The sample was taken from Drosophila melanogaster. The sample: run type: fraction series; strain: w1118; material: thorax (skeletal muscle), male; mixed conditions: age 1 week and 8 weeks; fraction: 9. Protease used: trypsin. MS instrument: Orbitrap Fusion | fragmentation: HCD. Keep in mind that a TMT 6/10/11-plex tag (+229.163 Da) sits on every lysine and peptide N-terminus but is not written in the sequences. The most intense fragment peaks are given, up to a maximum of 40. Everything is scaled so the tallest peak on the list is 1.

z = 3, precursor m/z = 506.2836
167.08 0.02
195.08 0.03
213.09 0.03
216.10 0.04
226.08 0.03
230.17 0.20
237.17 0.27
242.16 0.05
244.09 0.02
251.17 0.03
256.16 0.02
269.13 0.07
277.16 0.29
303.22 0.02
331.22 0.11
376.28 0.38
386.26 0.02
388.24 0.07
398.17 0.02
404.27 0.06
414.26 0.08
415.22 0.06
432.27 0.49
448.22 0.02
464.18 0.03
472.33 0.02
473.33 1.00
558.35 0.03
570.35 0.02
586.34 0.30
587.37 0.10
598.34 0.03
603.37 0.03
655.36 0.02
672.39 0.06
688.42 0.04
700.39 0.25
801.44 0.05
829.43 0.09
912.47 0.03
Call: TTPGNETNPK
Posterior probability: 99%
Mods: only the fixed ones
Calculated mass: 1515.8299 Da
Mass error: -0.6 ppm
Intensity explained: 83%
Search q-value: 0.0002
Neutral mass: 1515.829 Da
Residues whose order the peaks leave open: P3-G4
Peak identities: 216.10 TN internal, 226.08 NE-18 internal, 230.17 tag ion, 237.17 y2^2, 244.09 NE internal, 269.13 PGN internal, 303.22 a1, 331.22 b1, 376.28 y1, 398.17 PGNE internal, 404.27 a2, 414.26 b2-18, 432.27 b2, 473.33 y2, 558.35 a4, 570.35 y3-17, 586.34 b4, 587.37 y3, 672.39 a5, 688.42 y4, 700.39 b5, 801.44 a6, 829.43 b6, 912.47 b7-18